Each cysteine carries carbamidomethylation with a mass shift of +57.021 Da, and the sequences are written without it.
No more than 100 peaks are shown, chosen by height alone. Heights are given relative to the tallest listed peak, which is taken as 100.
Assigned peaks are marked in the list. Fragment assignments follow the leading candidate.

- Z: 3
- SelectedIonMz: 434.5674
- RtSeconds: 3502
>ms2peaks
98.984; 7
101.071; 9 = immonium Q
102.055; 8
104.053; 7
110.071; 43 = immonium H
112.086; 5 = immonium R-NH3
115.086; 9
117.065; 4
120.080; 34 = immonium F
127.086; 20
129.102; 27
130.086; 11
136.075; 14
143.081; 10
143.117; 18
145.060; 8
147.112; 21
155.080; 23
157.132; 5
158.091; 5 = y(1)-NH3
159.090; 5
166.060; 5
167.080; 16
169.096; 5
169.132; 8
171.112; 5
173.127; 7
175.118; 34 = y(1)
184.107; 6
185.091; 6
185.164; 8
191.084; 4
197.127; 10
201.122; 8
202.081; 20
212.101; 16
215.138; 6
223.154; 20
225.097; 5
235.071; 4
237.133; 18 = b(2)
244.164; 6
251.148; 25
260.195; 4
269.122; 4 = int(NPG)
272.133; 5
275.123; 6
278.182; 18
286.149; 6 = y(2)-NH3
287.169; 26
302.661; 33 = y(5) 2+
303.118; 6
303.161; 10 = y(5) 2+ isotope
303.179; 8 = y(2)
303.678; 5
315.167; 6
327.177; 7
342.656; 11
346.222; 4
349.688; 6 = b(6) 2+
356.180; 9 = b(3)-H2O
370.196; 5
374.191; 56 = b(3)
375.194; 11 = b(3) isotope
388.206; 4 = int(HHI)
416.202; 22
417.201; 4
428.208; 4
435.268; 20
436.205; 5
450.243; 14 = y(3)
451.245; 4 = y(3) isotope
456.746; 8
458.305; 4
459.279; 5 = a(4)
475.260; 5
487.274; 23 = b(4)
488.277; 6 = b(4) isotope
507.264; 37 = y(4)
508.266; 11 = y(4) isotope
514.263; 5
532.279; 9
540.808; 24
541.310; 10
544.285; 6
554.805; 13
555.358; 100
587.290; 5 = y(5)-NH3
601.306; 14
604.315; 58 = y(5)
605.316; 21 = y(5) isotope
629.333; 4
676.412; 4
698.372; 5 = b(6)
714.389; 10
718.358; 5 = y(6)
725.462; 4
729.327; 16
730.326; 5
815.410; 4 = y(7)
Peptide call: VHHIPNPGFQR (99%)
Modifications: none | Chemical formula: C59H88N20O14 | Theoretical neutral mass: 1300.6789 Da | Error: +1.1 ppm | Bond coverage: 9 of 10 | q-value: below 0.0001 | Source protein: X-ray repair cross-complementing protein 5 (XRCC5, A0A671Z2U5) | Residues: 479-489 | Protein's organism: Sparus aurata | Order not shown by the fragments: V1-H2

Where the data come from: The sample comes from Sparus aurata. Sample details: material: skin mucus; treatment: hypoxia. Digestion of the proteins employed trypsin. Instrument for these spectra: Q Exactive.